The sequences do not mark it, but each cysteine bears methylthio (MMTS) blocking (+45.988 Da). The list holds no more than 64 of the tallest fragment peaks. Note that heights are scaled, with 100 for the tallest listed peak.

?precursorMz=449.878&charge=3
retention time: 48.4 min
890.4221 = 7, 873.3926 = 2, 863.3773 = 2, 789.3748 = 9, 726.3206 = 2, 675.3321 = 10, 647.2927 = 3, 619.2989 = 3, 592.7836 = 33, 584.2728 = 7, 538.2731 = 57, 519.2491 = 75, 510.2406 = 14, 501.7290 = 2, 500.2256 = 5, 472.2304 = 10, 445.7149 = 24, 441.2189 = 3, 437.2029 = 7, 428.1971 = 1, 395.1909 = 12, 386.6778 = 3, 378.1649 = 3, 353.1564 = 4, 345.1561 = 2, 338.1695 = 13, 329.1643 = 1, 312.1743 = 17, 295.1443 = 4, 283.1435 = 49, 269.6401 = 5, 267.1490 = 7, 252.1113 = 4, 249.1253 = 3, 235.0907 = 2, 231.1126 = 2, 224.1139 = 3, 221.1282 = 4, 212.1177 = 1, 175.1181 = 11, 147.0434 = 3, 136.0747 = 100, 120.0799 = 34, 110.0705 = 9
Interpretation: YFFTNHPEHR
Confidence: 99%
Mods: none | Molecular formula: C63H82N18O16 | Order taken from the database: none
Peak assignments: 136.0747 = Y immonium; 519.2491 = y8++; 538.2731 = y4; 283.1435 = a2; 120.0799 = F immonium; 592.7836 = y9++; 445.7149 = y7++; 312.1743 = y2; 510.2406 = y8-H2O++; 338.1695 = y5++; 395.1909 = y6++; 175.1181 = y1; 675.3321 = y5; 110.0705 = H immonium; 789.3748 = y6; 267.1490 = FF-CO internal; 890.4221 = y7; 584.2728 = y9-NH3++; 437.2029 = y7-NH3++; 500.2256 = FTNH internal; 269.6401 = y4++; 221.1282 = FT-CO internal; 295.1443 = FF internal; 252.1113 = NH internal; 353.1564 = TNH internal; 441.2189 = y3; 224.1139 = NH-CO internal; 386.6778 = y6-NH3++; 249.1253 = FT internal; 873.3926 = y7-NH3; 231.1126 = FT-H2O internal; 329.1643 = y5-H2O++

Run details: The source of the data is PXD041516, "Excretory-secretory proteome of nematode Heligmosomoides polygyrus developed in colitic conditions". Species sampled: Heligmosomoides polygyrus bakeri. Experimental condition: material: excretory-secretory products; time: L4 stage (6 days post infection). Cleavage enzyme: trypsin. Which instrument? LTQ Orbitrap Elite.